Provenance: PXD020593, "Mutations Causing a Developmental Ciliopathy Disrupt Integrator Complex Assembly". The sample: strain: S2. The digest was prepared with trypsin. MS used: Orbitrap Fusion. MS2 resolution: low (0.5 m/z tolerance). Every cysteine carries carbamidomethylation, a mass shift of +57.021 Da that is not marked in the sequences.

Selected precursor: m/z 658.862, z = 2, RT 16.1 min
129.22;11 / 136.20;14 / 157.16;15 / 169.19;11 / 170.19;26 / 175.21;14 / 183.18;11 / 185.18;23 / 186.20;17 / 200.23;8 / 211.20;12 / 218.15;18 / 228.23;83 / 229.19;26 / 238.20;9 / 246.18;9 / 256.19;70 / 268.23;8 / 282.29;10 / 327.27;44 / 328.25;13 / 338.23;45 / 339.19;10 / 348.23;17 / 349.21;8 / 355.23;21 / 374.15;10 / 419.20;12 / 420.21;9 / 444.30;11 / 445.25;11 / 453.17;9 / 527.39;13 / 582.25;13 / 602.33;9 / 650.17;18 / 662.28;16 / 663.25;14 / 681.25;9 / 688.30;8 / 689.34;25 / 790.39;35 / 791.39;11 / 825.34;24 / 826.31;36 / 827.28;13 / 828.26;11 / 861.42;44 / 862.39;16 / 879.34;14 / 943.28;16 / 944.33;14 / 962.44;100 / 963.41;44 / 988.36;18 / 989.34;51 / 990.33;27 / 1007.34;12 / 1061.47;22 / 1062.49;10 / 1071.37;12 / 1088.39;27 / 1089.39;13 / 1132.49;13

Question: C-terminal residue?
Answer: The residue is arginine (R).

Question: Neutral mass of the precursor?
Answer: The value is 1315.709 Da, the product of (m/z − 1.00728) and 2.

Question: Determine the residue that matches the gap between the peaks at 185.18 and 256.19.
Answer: Peak-to-peak difference 71.01; matches alanine (A), residue mass 71.04.

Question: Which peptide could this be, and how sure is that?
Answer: SPAISATSTAAAIR, 99%

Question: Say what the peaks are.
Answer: 157.16: y1-H2O or a2, 175.21: y1, 185.18: b2, 228.23: a3, 256.19: b3, 602.33: y6, 689.34: y7, 790.39: y8, 791.39: y8 13C, 861.42: y9, 862.39: y9 13C, 1061.47: y11, 1062.49: y11 13C, 1132.49: y12

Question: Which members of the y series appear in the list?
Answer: y1, y6, y7, y8, y9, y11 and y12.

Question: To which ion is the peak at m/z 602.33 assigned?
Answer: The peak at m/z 602.33 belongs to y6, i.e. the last 6 residues (TAAAIR), charge 1+.